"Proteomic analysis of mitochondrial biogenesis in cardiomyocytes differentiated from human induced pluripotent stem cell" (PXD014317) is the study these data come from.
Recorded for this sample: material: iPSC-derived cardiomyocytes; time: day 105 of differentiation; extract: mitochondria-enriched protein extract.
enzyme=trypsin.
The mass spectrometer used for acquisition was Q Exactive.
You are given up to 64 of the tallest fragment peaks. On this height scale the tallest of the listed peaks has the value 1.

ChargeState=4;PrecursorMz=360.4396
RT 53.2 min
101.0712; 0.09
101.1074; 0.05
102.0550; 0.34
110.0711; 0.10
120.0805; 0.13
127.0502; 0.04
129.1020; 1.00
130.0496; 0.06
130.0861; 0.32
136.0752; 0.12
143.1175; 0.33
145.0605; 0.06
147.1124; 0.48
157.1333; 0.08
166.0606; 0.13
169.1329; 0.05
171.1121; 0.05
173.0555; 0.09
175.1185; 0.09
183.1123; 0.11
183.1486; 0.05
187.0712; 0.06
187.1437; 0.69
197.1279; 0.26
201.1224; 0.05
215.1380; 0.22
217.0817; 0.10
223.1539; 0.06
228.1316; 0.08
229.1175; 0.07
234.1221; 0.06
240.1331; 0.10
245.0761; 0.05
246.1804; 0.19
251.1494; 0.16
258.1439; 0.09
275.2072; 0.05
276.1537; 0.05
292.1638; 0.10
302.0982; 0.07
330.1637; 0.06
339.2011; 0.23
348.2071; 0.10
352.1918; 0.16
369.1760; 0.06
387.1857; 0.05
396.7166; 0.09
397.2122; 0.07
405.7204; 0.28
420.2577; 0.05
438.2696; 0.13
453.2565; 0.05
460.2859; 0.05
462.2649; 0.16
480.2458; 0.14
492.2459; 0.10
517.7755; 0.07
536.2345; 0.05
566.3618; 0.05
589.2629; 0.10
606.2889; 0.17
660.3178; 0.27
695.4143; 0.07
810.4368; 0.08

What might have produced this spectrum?
TLDGELDEKYKK
Assignment confidence: high, 99%

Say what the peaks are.
mz,ion
101.1074,imm K
102.0550,imm E
129.1020,y1-H2O
130.0861,y1-NH3
136.0752,imm Y
145.0605,internal DG-CO
147.1124,y1
173.0555,internal DG
187.0712,internal GE
187.1437,a2
197.1279,b2-H2O
201.1224,internal LD-CO
215.1380,b2
217.0817,internal DE-CO
229.1175,internal LD
240.1331,internal EK-H2O
245.0761,internal DE
258.1439,internal EK
275.2072,y2
292.1638,internal KY
302.0982,internal DGE
330.1637,b3
339.2011,y5-H2O++
348.2071,y5++
369.1760,b4-H2O
387.1857,b4
396.7166,y6-H2O++
397.2122,y6-NH3++
405.7204,y6++
420.2577,y3-H2O
438.2696,y3
453.2565,y7-H2O++
462.2649,y7++
517.7755,y8-H2O++
536.2345,internal DEKY
566.3618,y4
695.4143,y5
810.4368,y6